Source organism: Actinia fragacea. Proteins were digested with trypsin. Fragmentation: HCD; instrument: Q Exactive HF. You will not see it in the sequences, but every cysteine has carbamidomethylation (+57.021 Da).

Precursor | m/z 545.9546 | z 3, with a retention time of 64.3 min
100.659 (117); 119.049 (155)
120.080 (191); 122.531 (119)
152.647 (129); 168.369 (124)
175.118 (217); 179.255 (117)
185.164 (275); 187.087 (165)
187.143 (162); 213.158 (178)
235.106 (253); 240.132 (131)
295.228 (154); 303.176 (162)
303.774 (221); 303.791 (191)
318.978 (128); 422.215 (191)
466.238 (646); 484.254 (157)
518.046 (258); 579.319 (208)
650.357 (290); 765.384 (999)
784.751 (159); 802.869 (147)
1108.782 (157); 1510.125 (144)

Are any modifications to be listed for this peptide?
No, nothing to report.

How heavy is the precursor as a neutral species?
1634.842 Da. Working: subtract the proton mass 1.00728 from the m/z, then multiply by 3.

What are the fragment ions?
175.118 [y1] | 303.176 [y2] | 466.238 [y3] | 579.319 [y4] | 650.357 [y5] | 765.384 [y6] | 213.158 [b2] | 185.164 [a2]

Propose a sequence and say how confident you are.
VLTLCNAVDAIYQR (confidence 0.99)

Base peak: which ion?
m/z 765.384 is identified as y6, representing the last 6 residues (DAIYQR), charge 1+.

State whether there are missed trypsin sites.
No missed sites.